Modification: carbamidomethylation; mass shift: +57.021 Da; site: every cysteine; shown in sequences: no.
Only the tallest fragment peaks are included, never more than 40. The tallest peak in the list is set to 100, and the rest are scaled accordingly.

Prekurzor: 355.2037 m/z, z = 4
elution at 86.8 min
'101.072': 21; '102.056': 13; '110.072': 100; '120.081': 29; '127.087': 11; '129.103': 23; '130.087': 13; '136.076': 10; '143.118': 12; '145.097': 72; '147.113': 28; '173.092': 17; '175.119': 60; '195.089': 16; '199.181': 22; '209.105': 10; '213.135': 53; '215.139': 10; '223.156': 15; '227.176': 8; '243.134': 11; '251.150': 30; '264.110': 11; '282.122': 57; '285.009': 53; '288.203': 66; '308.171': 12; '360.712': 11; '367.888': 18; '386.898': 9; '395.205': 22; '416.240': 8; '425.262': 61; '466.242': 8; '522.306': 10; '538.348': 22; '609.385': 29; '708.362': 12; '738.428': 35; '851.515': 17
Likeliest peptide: TASGHLIEALHLR
Probability correct: 0.99
Modified residues: none
Molecular formula: C62H104N20O18
Bonds covered: 10 of 12
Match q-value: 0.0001
From protein: AMP deaminase (ampd-1, A0A2C9C377)
Residues the ladder does not order: T1-A2, H5-L6
Peak identities:
| m/z | ion |
|---|---|
| 175.119 | y1 +R |
| 288.203 | y2 +L |
| 425.262 | y3 +H |
| 213.135 | y3^2+ |
| 538.348 | y4 +L |
| 609.385 | y5 +A |
| 738.428 | y6 +E |
| 851.515 | y7 +I |
| 367.888 | y9^3+ +HL |
| 386.898 | y10^3+ +G |
| 173.092 | b2 +TA |
| 360.712 | y6-18^2+ |
| 145.097 | a2 |
| 195.089 | internal GH |
| 199.181 | internal LI-28 |
| 215.139 | internal IE-28 |
| 223.156 | internal HL-28 |
| 227.176 | internal LI |
| 243.134 | internal IE |
| 251.150 | internal HL |
| 264.110 | internal SGH-18 |
| 282.122 | internal SGH |
| 308.171 | internal GHL |
| 395.205 | internal SGHL |
| 102.056 | imm. E |
| 110.072 | imm. H |

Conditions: The study covers Caenorhabditis elegans and Homo sapiens. Protein digestion was performed with trypsin. Instrument used: Q Exactive HF. Fragmentation used: HCD.